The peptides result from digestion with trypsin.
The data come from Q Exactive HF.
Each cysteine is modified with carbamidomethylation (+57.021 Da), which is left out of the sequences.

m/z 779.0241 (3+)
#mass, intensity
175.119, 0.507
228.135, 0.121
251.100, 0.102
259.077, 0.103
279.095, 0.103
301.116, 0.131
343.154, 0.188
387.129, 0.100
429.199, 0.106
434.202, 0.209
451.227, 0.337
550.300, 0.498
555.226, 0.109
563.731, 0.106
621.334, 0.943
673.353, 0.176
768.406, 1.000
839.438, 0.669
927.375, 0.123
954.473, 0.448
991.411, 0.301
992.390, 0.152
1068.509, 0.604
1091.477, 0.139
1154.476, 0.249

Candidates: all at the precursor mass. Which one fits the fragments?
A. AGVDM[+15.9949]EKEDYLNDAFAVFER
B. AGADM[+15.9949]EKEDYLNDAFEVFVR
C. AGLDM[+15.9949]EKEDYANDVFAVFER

Choose A, AGVDM[+15.9949]EKEDYLNDAFAVFER.

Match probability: 0.99
Fragment ions:
175.119,y1
228.135,b3
251.100,DY-CO internal
279.095,DY internal
301.116,NDA internal
434.202,y3-NH3
451.227,y3
550.300,y4
621.334,y5
768.406,y6
839.438,y7
954.473,y8
991.411,b9
1068.509,y9
1154.476,b10